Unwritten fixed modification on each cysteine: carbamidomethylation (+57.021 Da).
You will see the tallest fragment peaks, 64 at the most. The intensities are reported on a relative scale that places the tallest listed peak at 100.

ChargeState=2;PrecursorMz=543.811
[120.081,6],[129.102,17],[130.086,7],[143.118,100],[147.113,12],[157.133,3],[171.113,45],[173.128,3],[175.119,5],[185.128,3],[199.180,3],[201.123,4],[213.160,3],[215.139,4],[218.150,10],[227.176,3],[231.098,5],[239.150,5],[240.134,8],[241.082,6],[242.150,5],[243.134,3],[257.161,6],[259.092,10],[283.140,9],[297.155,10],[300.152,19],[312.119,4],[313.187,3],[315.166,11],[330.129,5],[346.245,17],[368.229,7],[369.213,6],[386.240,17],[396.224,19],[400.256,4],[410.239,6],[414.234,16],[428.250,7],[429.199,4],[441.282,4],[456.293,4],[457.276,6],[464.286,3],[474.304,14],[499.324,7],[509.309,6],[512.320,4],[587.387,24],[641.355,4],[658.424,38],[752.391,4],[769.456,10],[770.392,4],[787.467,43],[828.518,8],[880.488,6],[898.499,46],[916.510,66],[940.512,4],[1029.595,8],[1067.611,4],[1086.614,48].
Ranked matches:
- GLEEALQKAK - very high
Modifications: none
Elemental formula: C47H83N13O16
Calculated mass: 1085.6081 Da
Intensity explained: 75%
Protein match: Keratin, type II cuticular Hb2 (KRT82, Q9NSB4)
Residues: 384-393
Taxon: Homo sapiens
Fragment ions:
m/z 129.10: y(1)-H2O
m/z 130.09: y(1)-NH3
m/z 143.12: a(2)
m/z 147.11: y(1)
m/z 157.13: AL-CO internal
m/z 171.11: b(2)
m/z 185.13: AL internal
m/z 201.12: y(2)-NH3
m/z 215.14: LE-CO internal
m/z 218.15: y(2)
m/z 231.10: EE-CO internal
m/z 241.08: EE-H2O internal
m/z 242.15: LQ internal
m/z 243.13: LE internal
m/z 257.16: QK internal
m/z 259.09: EE internal
m/z 300.15: b(3)
m/z 312.12: EEA-H2O internal
m/z 313.19: ALQ internal
m/z 330.13: EEA internal
m/z 346.25: y(3)
m/z 429.20: b(4)
m/z 441.28: ALQK internal
m/z 456.29: y(4)-H2O
m/z 457.28: y(4)-NH3
m/z 474.30: y(4)
m/z 587.39: y(5)
m/z 658.42: y(6)
m/z 769.46: y(7)-H2O
m/z 787.47: y(7)
m/z 898.50: y(8)-H2O
m/z 916.51: y(8)
m/z 940.51: b(9)
m/z 1029.60: y(9)
m/z 1086.61: p

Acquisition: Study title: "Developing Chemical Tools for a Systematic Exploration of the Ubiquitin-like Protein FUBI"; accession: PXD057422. Species sampled: Homo sapiens. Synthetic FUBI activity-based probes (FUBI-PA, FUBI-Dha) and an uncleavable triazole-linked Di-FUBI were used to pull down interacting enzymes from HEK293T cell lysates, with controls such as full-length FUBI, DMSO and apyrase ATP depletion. Conditions of this sample: strain: HEK293T; material: cell lysate pulldown; extract: neutravidin affinity pulldown. Protease: trypsin. MS/MS acquired on Orbitrap Exploris 480. Processing: isotope clusters collapsed and converted to charge 1; other peaks left as measured.